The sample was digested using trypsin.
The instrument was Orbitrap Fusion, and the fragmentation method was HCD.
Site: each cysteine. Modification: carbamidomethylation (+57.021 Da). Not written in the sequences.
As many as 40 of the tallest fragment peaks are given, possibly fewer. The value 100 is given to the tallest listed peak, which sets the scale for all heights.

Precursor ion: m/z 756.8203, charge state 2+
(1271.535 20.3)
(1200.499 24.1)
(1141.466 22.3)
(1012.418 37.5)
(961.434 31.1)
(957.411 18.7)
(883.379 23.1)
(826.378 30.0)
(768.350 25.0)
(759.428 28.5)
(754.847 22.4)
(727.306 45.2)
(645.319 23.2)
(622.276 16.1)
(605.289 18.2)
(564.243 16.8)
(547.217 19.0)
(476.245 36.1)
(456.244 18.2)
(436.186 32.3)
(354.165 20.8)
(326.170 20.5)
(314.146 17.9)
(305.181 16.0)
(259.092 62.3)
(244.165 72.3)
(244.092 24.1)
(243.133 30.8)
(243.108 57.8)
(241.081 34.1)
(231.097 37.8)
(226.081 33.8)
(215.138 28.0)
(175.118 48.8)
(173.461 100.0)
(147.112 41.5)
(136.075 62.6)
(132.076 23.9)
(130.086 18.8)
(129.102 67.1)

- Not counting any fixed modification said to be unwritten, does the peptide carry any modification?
  None.

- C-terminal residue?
  K (lysine).

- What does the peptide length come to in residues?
  Residues: 13.

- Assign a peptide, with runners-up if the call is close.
  EEIEEDYEGNTGK [0.99]

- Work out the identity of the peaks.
  y1: 147.112
y3: 305.181
y5: 476.245
y6: 605.289
y7: 768.350
y8: 883.379
y9: 1012.418
y10: 1141.466
b2: 259.092
y1-H2O: 129.102
y1-NH3: 130.086
b2-H2O: 241.081
b3-H2O: 354.165
a2: 231.097
Imm-Y: 136.075

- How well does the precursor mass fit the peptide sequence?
  Calc. m/z 756.8205, error -0.2 ppm.

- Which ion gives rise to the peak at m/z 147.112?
  m/z 147.112 is labelled y1, which refers to the last residue (K), charge 1+.